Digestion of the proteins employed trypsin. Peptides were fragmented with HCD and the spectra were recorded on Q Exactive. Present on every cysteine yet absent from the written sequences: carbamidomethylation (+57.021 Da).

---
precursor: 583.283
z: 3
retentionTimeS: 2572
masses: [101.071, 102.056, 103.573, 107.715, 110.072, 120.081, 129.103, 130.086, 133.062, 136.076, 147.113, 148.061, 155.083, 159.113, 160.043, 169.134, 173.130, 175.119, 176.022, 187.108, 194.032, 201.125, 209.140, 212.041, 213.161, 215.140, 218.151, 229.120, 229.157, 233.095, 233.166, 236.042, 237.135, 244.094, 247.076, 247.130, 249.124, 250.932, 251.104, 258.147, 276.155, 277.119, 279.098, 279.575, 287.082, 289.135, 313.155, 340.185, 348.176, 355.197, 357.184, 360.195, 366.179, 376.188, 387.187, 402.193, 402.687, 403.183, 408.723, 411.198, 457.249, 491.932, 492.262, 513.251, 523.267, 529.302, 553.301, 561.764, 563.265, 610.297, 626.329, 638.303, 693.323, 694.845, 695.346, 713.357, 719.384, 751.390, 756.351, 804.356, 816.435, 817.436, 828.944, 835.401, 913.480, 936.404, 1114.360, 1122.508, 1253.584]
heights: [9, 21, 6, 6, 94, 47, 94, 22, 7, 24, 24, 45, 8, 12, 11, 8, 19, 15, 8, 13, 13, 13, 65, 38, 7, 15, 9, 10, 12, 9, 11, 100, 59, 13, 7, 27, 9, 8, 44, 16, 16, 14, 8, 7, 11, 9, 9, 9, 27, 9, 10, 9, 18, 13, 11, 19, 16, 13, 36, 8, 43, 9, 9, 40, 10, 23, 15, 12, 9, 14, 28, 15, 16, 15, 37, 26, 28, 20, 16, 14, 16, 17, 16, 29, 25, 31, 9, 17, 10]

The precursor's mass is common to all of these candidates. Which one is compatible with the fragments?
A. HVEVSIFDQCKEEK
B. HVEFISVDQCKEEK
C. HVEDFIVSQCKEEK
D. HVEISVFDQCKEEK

B: HVEFISVDQCKEEK. b and y ions that find a matching peak: 8 for A, 14 for B, 7 for C and 8 for D.

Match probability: 99%
Marked peaks: 147.113 (y1); 276.155 (y2); 693.323 (y5); 411.198 (y6++); 936.404 (y7); 1122.508 (y9); 561.764 (y9++); 756.351 (y12++); 237.135 (b2); 366.179 (b3); 513.251 (b4); 626.329 (b5); 713.357 (b6); 357.184 (b6++); 129.103 (y1-H2O); 130.086 (y1-NH3); 258.147 (y2-H2O); 387.187 (y3-H2O); 804.356 (y6-NH3); 402.193 (y6-H2O++); 402.687 (y6-NH3++); 695.346 (b6-H2O); 348.176 (b6-H2O++); 209.140 (a2); 376.188 (VEF internal); 101.071 (Imm-Q); 102.056 (Imm-E); 110.072 (Imm-H); 120.081 (Imm-F)
Probable second peptide in the scan: TAHVNSPQPPPVAYNR [z=3] - 175.119 (y1); 610.297 (b6); 719.384 (y6); 816.435 (y7); 835.401 (b8)